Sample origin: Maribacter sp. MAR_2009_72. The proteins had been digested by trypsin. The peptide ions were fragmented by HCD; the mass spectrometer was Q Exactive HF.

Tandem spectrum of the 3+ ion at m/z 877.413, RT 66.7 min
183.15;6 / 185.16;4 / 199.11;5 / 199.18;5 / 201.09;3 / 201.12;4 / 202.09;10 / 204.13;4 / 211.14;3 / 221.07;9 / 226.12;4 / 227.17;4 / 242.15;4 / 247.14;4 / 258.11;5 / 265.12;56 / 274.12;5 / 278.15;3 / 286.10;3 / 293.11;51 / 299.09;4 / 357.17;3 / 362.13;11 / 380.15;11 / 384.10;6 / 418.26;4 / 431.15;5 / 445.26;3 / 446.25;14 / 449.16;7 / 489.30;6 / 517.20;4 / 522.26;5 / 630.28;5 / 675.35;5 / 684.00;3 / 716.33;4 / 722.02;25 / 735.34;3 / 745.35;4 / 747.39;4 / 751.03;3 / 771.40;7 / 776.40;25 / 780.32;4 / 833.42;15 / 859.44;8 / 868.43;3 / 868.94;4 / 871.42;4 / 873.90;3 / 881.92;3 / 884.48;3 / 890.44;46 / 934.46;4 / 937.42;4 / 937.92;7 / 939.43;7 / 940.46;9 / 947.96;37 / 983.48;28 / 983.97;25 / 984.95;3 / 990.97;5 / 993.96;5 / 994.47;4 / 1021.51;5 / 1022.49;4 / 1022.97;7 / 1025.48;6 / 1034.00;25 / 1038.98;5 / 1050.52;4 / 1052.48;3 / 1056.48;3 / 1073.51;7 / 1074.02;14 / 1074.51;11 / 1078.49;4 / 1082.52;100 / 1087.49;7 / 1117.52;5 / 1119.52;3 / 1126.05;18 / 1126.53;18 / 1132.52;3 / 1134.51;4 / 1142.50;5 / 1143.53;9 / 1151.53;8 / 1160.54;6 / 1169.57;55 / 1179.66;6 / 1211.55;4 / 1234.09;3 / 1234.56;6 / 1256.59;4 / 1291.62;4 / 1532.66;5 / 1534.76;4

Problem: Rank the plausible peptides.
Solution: YESSPTAN[Deamidated]NNPIYNLFETENRR
Match confidence: 95%

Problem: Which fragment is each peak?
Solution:
183.15 int(PI-CO)
199.11 int(PT)
211.14 int(PI)
265.12 a2
293.11 b2
362.13 b3-H2O
380.15 b3
445.26 y3
449.16 b4-H2O
675.35 y5
751.03 y19(3+)
776.40 y12(2+)
833.42 y13(2+)
881.92 y14-NH3(2+)
890.44 y14(2+)
947.96 y15(2+)
983.48 y16(2+)
1025.48 y17-NH3(2+)
1034.00 y17(2+)
1073.51 y18-H2O(2+)
1074.02 y18-NH3(2+)
1082.52 y18(2+)
1117.52 y19-NH3(2+)
1126.05 y19(2+)
1169.57 y20(2+)
1234.09 y21(2+)
1534.76 y12-NH3